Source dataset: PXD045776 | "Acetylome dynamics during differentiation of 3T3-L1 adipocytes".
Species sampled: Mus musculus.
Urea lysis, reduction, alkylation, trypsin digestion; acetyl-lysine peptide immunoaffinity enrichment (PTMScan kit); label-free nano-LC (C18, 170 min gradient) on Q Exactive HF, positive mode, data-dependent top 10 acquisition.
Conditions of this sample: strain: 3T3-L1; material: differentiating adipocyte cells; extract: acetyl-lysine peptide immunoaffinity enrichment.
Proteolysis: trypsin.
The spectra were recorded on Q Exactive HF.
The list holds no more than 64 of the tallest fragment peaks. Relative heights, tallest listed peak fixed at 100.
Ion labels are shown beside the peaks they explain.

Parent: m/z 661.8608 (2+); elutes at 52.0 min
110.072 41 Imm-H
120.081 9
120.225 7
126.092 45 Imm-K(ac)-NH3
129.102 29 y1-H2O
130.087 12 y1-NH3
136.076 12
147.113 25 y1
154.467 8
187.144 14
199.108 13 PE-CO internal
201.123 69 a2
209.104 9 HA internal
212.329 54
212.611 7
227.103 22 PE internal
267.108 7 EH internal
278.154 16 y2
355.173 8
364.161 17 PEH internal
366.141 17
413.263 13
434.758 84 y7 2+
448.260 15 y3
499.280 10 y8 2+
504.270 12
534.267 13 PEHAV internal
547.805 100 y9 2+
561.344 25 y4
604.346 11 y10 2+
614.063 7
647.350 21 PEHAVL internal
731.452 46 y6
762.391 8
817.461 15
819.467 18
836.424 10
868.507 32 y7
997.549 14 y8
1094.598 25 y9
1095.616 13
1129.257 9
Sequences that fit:
1) DLPEHAVLK(+42.01)MK | very strong, 99%
Mods: acetylation on K9
Mass error: +0.5 ppm
Matched intensity: 75%
Source protein: Heterogeneous nuclear ribonucleoprotein U (Hnrnpu, Q8VEK3)
Protein positions: 603-613
Organism: Mus musculus
Order taken from the database: A6-V7